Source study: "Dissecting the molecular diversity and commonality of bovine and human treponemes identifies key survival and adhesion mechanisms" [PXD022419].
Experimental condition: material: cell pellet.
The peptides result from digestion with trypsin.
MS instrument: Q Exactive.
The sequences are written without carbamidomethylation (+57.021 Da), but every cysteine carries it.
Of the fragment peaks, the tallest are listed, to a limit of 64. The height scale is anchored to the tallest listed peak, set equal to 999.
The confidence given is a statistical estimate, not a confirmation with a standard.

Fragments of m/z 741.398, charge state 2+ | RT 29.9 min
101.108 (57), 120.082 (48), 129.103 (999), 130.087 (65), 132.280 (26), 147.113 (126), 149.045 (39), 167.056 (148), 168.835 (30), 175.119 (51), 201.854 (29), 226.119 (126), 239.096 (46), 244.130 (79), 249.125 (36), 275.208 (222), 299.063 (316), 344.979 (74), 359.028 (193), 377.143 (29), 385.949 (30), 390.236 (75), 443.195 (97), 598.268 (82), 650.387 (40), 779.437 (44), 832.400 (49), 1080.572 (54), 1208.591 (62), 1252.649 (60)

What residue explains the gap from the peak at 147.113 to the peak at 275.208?
The residue matching the gap of 128.095 is lysine (K), residue mass 128.095.

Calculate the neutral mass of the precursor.
The value is 1480.781 Da, the product of (m/z − 1.00728) and 2.

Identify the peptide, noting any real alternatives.
KTGDTSIEFIDKK [99%]

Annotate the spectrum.
- a1, 101.11
- Imm-F, 120.08
- y1-H2O, 129.10
- y1-NH3, 130.09
- y1, 147.11
- y2, 275.21
- y3, 390.24
- y5, 650.39
- y6, 779.44
- b8, 832.40
- y9, 1080.57
- y11, 1252.65

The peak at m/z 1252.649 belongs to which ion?
mz=1252.649; ion=y11; description=the last 11 residues (GDTSIEFIDKK), charge 1+

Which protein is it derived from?
ABC transporter substrate-binding protein (FUT82_11525, A0AAE6IWM9, Treponema phagedenis), residues 358 to 370 (other genes whose proteins hold it: 1).